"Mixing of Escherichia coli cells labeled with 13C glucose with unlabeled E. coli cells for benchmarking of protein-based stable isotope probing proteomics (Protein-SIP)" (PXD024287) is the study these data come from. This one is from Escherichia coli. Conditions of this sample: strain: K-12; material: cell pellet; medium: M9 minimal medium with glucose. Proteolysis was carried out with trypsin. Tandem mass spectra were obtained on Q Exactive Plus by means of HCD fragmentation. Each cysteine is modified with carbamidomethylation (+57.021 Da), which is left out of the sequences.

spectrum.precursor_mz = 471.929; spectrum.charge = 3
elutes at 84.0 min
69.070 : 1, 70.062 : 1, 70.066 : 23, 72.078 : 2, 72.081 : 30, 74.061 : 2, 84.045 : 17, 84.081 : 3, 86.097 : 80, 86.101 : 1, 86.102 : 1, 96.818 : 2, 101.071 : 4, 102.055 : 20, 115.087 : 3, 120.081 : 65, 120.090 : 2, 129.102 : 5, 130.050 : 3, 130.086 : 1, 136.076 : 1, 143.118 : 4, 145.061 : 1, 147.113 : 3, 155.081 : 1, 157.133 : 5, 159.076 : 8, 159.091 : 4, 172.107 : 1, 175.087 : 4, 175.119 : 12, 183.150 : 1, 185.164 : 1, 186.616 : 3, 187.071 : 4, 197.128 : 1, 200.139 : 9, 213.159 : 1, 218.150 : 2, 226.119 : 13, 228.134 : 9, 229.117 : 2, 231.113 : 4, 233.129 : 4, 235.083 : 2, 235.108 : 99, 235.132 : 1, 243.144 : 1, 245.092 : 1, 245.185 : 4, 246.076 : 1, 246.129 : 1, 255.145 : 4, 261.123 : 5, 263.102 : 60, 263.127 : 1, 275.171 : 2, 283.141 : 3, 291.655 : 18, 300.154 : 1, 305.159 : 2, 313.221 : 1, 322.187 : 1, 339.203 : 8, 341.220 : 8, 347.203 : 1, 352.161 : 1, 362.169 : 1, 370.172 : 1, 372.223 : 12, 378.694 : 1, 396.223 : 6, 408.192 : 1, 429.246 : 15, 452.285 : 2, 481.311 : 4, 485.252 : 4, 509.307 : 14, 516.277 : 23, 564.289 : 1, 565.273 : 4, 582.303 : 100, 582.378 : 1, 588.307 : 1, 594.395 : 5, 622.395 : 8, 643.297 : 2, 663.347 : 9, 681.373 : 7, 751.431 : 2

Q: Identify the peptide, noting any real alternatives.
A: LPQLGIEFSGPGAK, 99%

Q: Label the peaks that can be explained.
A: 147.113 [y1 +K], 74.061 [y1^2+], 218.150 [y2 +A], 275.171 [y3 +G], 372.223 [y4 +P], 186.616 [y4^2+], 429.246 [y5 +G], 516.277 [y6 +S], 663.347 [y7 +F], 339.203 [b3 +LPQ], 452.285 [b4 +L], 509.307 [b5 +G], 622.395 [b6 +I], 751.431 [b7 +E], 129.102 [y1-H2O], 130.086 [y1-NH3], 200.139 [y2-H2O], 183.150 [a2], 481.311 [a5], 594.395 [a6], 226.119 [internal PGA], 283.141 [internal GPGA], 300.154 [internal GIE], 396.223 [internal PQLG], 70.066 [immonium P], 84.045 [immonium E-H2O], 84.081 [immonium K-NH3], 86.097 [immonium L/I], 101.071 [immonium Q], 102.055 [immonium E], 120.081 [immonium F]
Likely also present: DFVPYFR (2+, m/z 472.24): 175.119 [y1], 263.102 [b2], 322.187 [y2], 362.169 [b3], 485.252 [y3], 582.303 [y4], 681.373 [y5]